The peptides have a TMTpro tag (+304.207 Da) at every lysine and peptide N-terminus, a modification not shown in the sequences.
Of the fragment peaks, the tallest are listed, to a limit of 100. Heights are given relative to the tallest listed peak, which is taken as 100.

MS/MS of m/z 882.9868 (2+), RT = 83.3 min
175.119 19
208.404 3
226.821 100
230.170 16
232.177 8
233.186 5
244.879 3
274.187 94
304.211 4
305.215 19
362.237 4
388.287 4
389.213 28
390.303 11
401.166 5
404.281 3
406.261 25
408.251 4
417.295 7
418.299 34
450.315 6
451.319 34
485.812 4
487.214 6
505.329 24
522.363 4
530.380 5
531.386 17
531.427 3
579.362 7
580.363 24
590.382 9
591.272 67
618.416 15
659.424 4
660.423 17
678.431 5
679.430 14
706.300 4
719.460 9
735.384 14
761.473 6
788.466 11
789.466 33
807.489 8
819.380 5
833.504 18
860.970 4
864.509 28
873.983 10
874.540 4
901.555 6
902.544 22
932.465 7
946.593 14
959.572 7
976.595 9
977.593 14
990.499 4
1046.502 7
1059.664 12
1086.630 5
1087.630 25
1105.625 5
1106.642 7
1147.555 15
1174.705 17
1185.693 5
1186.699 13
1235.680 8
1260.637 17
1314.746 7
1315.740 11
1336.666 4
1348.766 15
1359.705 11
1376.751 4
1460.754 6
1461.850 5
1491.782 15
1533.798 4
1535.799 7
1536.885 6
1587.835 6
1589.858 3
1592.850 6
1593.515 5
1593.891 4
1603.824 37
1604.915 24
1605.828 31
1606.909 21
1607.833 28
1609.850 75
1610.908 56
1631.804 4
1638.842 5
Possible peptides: {"TVLTNLLDSDDVR": "99%"}
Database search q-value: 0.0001
Peaks accounted for: 175.12 -> y1 | 274.19 -> y2 | 389.21 -> y3 | 591.27 -> y5 | 706.30 -> y6 | 819.38 -> y7 | 932.47 -> y8 | 1046.50 -> y9 | 1147.56 -> y10 | 1260.64 -> y11 | 1359.71 -> y12 | 406.26 -> b1 | 505.33 -> b2 | 618.42 -> b3 | 719.46 -> b4 | 833.50 -> b5 | 946.59 -> b6 | 1059.66 -> b7 | 1174.71 -> b8 | 1376.75 -> b10 | 1491.78 -> b11 | 487.21 -> y4-NH3 | 1348.77 -> a10 | 873.98 -> precursor-H2O^2 | 305.22 -> cleaved tag

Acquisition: Digestion of the proteins employed trypsin. Acquired on Orbitrap Fusion Lumos.